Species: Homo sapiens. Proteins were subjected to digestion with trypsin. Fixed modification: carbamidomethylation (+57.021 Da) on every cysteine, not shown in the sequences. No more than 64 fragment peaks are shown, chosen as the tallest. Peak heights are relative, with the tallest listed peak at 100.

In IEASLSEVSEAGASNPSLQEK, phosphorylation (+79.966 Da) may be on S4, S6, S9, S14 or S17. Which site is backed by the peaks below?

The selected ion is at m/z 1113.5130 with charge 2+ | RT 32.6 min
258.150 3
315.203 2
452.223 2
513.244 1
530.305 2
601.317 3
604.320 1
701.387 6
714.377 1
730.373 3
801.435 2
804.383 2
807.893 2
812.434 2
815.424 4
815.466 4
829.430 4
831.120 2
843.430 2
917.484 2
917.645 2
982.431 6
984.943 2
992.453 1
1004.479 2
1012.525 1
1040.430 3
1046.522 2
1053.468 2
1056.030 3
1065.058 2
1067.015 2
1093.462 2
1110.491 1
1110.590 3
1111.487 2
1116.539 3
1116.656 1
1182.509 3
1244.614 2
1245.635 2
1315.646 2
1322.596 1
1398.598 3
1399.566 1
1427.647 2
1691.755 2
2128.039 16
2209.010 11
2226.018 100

S14 is the modified position, so the peptide reads IEASLSEVSEAGAS[+79.9663]NPSLQEK. Placement on S14 fits y5 at 604.320, y6 at 701.387 and y7 at 815.424; placement on S17 does not. The site that agrees with y8 at 982.431, b11 at 1116.539 and b13 at 1244.614 is S14 and not S9. On the basis of b7 at 730.373, b8 at 829.430 and y8 at 982.431, the site that fits is S14, not S6.

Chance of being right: 98%
Peak identities:
ion	m/z
y2-H2O	258.150
b6	601.317
y5	604.320
y6	701.387
b7	730.373
a8	801.435
y16-H3PO4²⁺	807.893
y7	815.424
b8	829.430
y8	982.431
y19²⁺	992.453
y10-H3PO4	1012.525
y9	1053.468
y10-NH3	1093.462
y10	1110.491
b11	1116.539
b13	1244.614
b15-H3PO4	1427.647
precursor	2226.018